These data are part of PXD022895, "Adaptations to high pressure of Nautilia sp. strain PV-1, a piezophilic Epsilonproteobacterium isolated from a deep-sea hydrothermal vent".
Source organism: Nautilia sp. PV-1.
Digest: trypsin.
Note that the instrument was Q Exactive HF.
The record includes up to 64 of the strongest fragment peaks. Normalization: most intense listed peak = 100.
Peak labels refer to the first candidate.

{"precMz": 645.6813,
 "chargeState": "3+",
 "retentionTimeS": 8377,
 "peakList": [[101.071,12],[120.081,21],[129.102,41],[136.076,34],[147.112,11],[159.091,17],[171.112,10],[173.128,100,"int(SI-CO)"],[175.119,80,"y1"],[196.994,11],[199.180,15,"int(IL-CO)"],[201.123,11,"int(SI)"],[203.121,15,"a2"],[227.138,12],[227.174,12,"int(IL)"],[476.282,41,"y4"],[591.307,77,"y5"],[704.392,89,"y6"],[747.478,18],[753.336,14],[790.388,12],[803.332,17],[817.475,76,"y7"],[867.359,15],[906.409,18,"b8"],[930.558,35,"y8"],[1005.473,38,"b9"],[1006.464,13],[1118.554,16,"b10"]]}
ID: MVEM(+15.99)GKDVVILLDSITR (prob. 0.70); alternatively M(+15.99)VEMGKDVVILLDSITR (prob. 0.20)
Too few site-determining ions to place the modification firmly.
Measured neutral mass: 1934.022 Da